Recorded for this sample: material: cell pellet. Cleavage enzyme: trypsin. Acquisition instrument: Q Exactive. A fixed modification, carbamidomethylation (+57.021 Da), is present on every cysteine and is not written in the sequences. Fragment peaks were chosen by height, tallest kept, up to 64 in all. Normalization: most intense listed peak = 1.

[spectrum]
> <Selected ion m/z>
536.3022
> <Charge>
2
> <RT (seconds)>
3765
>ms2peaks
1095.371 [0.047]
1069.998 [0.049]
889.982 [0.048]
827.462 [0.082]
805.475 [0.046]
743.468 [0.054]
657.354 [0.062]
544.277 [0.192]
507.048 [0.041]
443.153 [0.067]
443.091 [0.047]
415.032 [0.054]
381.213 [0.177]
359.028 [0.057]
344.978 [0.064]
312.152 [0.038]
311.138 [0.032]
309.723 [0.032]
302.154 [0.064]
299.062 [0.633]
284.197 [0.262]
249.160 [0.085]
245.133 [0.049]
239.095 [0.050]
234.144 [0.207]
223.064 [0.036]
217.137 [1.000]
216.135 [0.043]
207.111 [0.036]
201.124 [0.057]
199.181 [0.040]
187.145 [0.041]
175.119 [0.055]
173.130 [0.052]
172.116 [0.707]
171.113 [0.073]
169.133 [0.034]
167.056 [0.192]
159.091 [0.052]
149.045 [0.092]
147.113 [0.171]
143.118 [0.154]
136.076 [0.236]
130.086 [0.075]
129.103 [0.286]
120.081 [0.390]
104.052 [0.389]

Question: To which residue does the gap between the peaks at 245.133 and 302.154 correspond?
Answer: The distance between the peaks is 57.021, which fits the residue mass of glycine (G), 57.021.

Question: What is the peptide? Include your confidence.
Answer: MIGLIYFSK
Posterior probability: 99%
Runners-up: none found

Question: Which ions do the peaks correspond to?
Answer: 147.113 -> y1 +K | 234.144 -> y2 +S | 381.213 -> y3 +F | 544.277 -> y4 +Y | 657.354 -> y5 +I | 827.462 -> y7 +GL | 245.133 -> b2 +MI | 302.154 -> b3 +G | 129.103 -> y1-H2O | 130.086 -> y1-NH3 | 216.135 -> y2-H2O | 217.137 -> a2 | 143.118 -> int IG-CO | 171.113 -> int IG | 284.197 -> int IGL | 311.138 -> int YF | 104.052 -> imm. M | 120.081 -> imm. F | 136.076 -> imm. Y

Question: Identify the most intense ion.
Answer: The signal at m/z 217.137 is annotated a2: the first 2 residues (MI), charge 1+, minus CO.

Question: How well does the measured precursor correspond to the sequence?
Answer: The error is +6.0 ppm relative to the theoretical m/z of 536.2990.

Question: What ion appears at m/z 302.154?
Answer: Ion: b3. m/z: 302.154. Corresponds to the first 3 residues (MIG), charge 1+.

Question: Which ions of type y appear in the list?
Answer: y1, y2, y3, y4, y5 and y7.